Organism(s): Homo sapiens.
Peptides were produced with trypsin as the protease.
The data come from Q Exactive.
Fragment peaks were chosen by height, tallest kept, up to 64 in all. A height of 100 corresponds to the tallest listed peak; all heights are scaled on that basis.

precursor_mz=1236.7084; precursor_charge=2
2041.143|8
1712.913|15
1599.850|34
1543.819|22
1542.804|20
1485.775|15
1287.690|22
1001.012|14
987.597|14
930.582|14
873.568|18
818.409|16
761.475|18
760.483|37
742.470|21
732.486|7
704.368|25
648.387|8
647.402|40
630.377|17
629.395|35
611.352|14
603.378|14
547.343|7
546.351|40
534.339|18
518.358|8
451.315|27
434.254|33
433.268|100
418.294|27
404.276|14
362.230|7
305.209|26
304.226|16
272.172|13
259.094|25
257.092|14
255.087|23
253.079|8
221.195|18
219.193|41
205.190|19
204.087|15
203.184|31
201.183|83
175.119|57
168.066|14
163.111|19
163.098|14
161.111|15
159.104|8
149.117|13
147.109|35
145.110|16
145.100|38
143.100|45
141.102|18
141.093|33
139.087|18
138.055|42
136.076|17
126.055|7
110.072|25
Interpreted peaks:
mz,ion
433.268,b1
175.119,y1
647.402,b3
546.351,b2
760.483,b4
629.395,b3-H2O
1599.850,y16
305.209,cleaved tag
1287.690,y12
1543.819,y15 13C
742.470,b4-H2O
1542.804,y15
534.339,y4
873.568,b5
630.377,b3-NH3
1712.913,y17
1485.775,y14
987.597,b7
930.582,b6
518.358,a2
732.486,a4
Sequence: [+304.2054]-QLTLLGGPTPNTGAALEFVLR (prob. 99%)
PTMs: an iTRAQ 8-plex tag on the N-terminus
Precursor error: -1.3 ppm
Explained intensity: 39%
Cleavages seen: 10 of 20
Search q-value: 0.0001
From protein: Collagen alpha-3(VI) chain (COL6A3, P12111)
Residues: 1097-1117
Taxon: Homo sapiens
Order taken from the database: P8-T9, P10-E17, F18-L20